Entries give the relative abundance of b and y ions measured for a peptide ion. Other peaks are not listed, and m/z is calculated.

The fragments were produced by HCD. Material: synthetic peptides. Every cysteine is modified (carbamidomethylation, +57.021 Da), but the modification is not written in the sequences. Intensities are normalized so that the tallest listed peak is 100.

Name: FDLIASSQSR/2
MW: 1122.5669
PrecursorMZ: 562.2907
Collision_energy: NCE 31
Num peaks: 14
175.119 4 y1
262.151 3 y2
263.103 31 b2
376.187 42 b3
390.210 2 y3
431.243 2 y8 2+
477.242 7 y4
489.271 2 b4
560.308 2 b5
564.274 34 y5
635.311 100 y6
748.395 37 y7
861.479 13 y8
976.506 5 y9

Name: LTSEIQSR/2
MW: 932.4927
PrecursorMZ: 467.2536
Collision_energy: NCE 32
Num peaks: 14
175.119 5 y1
215.139 17 b2
252.150 2 y4 2+
262.151 6 y2
302.171 1 b3
360.188 1 y6 2+
390.210 15 y3
410.712 1 y7 2+
431.214 1 b4
503.294 26 y4
544.298 1 b5
632.336 15 y5
719.368 100 y6
820.416 34 y7

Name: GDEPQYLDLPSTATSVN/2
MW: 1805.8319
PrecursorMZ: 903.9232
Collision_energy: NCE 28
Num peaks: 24
133.061 20 y1
173.056 5 b2
232.129 17 y2
302.098 9 b3
319.161 5 y3
399.151 2 b4
420.209 8 y4
491.246 5 y5
592.294 4 y6
679.326 2 y7
690.273 31 b6
776.378 100 y8
803.357 34 b7
889.463 20 y9
918.384 20 b8
1004.490 6 y10
1031.468 47 b9
1117.573 6 y11
1280.637 2 y12
1316.600 2 b12
1387.638 5 b13
1488.685 2 b14
1505.748 3 y14
1575.717 2 b15

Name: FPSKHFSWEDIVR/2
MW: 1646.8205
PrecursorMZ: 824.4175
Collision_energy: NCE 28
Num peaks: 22
175.119 15 y1
245.128 15 b2
274.187 5 y2
332.160 15 b3
387.271 28 y3
460.255 42 b4
502.298 9 y4
594.793 25 y9 2+
597.314 8 b5
658.841 25 y10 2+
702.357 27 y11 2+
744.383 25 b6
750.883 67 y12 2+
817.420 14 y6
831.415 6 b7
904.452 57 y7
1051.521 70 y8
1188.580 100 y9
1261.564 16 b10
1316.675 8 y10
1403.707 26 y11
1473.716 9 b12

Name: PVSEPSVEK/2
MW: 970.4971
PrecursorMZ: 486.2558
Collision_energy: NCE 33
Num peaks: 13
147.113 13 y1
197.128 31 b2
276.155 11 y2
284.160 10 b3
375.224 7 y3
413.203 21 b4
510.256 2 b5
597.288 5 b6
688.351 4 y6
696.356 4 b7
775.383 100 y7
825.399 1 b8
874.452 34 y8

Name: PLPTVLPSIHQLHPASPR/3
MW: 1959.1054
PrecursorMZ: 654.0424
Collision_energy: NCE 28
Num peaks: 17
175.119 5 y1
211.144 28 b2
272.172 2 y2
521.781 9 y9 2+
527.294 28 y5
578.323 5 y10 2+
621.839 3 y11 2+
664.353 8 y6
670.365 100 y12 2+
726.907 37 y13 2+
776.441 22 y14 2+
777.437 13 y7
826.965 17 y15 2+
875.492 93 y16 2+
905.495 6 y8
1042.554 5 y9
1339.723 9 y12

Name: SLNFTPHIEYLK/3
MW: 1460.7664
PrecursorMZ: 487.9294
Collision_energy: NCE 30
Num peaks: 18
147.113 40 y1
201.123 54 b2
260.197 18 y2
315.166 6 b3
401.727 36 y6 2+
423.260 11 y3
450.253 81 y7 2+
455.743 1 b8 2+
500.777 19 y8 2+
552.303 18 y4
574.311 12 y9 2+
631.332 25 y10 2+
658.338 2 b11 2+
665.387 20 y5
687.874 2 y11 2+
802.446 16 y6
899.499 100 y7
1000.546 22 y8

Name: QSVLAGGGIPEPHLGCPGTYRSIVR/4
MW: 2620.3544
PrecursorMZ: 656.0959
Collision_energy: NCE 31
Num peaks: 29
175.119 10 y1
216.098 18 b2
315.166 23 b3
428.250 5 b4
499.287 2 b5
505.933 9 y13 3+
524.799 3 y9 2+
538.284 56 y14 3+
556.309 1 b6
581.298 2 y15 3+
604.814 2 y10 2+
613.330 5 b7
613.649 64 y16 3+
633.325 22 y11 2+
651.344 9 y17 3+
670.351 6 y18 3+
670.352 6 b8
689.358 9 y19 3+
689.867 16 y12 2+
708.365 27 y20 3+
732.044 16 y21 3+
758.396 7 y13 2+
769.739 7 y22 3+
802.762 2 y23 3+
806.922 48 y14 2+
871.444 6 y15 2+
919.970 100 y16 2+
1062.044 5 y20 2+
1097.563 4 y21 2+

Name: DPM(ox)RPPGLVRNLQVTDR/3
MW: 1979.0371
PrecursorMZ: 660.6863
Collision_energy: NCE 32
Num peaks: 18
175.119 90 y1
213.087 5 b2
290.146 3 y2
360.122 2 b3
391.194 7 y3
490.262 9 y4
516.224 3 b4
568.306 4 b10 2+
618.321 12 y5
684.391 12 y12 2+
731.405 7 y6
732.918 100 y13 2+
745.898 3 b13 2+
795.433 3 b14 2+
845.448 15 y7
845.956 18 b15 2+
903.470 10 b16 2+
979.503 2 b9

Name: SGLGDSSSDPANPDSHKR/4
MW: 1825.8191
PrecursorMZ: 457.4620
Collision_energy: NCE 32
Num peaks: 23
145.061 11 b2
175.119 21 y1
258.145 9 b3
264.156 12 y4 2+
303.214 4 y2
315.166 4 b4
341.177 43 y9 3+
370.196 45 y6 2+
427.217 31 y7 2+
430.193 14 b5
440.273 4 y3
462.736 21 y8 2+
511.262 100 y9 2+
527.305 37 y4
568.776 4 y10 2+
612.292 4 y11 2+
642.332 13 y5
655.808 2 y12 2+
739.385 91 y6
806.316 3 b9
853.427 29 y7
924.465 15 y8
1021.517 4 y9